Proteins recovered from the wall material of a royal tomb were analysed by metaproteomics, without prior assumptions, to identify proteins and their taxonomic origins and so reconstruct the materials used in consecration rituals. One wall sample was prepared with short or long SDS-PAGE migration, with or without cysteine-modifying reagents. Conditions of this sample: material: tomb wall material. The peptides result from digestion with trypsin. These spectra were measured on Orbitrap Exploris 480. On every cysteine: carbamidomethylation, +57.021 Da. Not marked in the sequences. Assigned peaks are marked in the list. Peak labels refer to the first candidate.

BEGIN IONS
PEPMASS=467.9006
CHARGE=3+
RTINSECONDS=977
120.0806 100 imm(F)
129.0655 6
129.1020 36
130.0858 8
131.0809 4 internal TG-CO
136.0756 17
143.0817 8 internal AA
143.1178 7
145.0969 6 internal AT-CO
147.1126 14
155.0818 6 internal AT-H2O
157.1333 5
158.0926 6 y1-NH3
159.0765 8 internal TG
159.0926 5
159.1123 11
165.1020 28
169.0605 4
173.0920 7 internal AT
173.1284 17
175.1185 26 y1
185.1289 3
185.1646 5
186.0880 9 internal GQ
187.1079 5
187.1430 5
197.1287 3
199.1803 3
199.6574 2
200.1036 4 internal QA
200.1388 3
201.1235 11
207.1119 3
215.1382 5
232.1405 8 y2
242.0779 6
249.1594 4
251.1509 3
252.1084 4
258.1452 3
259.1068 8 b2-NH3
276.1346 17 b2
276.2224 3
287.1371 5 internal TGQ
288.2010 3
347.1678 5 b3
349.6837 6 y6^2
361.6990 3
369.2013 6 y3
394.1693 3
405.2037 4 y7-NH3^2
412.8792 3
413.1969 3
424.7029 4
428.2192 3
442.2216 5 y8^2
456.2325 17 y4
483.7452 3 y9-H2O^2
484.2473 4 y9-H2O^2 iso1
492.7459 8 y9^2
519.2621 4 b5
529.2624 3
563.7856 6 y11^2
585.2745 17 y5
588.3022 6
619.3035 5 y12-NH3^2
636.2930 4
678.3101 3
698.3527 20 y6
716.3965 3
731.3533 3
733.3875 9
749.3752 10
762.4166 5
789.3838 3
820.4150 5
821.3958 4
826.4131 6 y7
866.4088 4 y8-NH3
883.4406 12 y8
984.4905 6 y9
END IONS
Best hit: FQAATGQLESHGR (prob. 0.99)
Theoretical neutral mass: 1400.6797 Da
Precursor error: +0.2 ppm
Bonds covered: 11 of 12
Observed mass: 1400.680 Da
Residues the ladder does not order: F1-Q2